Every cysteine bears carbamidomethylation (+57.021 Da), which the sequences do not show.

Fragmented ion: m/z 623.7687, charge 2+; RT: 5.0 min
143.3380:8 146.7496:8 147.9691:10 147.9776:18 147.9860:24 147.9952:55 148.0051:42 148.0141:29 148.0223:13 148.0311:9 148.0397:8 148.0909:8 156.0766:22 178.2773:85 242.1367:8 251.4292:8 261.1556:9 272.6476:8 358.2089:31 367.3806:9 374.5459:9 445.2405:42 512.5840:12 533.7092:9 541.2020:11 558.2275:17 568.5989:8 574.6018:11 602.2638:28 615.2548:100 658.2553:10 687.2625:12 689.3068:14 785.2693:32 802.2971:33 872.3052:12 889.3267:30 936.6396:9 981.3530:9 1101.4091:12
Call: (carb)-RNEDEDSPNK
P(correct): 0.80
Other contenders: none
Measured neutral mass: 1245.523 Da
Matched peaks:
| m/z | ion |
|---|---|
| 261.1556 | y(2) |
| 358.2089 | y(3) |
| 445.2405 | y(4) |
| 541.2020 | b(4)-NH3 |
| 558.2275 | b(4) |
| 615.2548 | parent-NH3 2+ |
| 687.2625 | b(5) |
| 689.3068 | y(6) |
| 785.2693 | b(6)-NH3 |
| 802.2971 | b(6) |
| 872.3052 | b(7)-NH3 |
| 889.3267 | b(7) |

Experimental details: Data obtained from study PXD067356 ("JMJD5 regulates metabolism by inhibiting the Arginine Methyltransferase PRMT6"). Species in the dataset: Homo sapiens and Mus musculus. Conditions of this sample: genotype: JMJD5 catalytically dead mutant. Enzyme: trypsin. The fragmentation method was HCD, and the measurements were made on Orbitrap Fusion Lumos.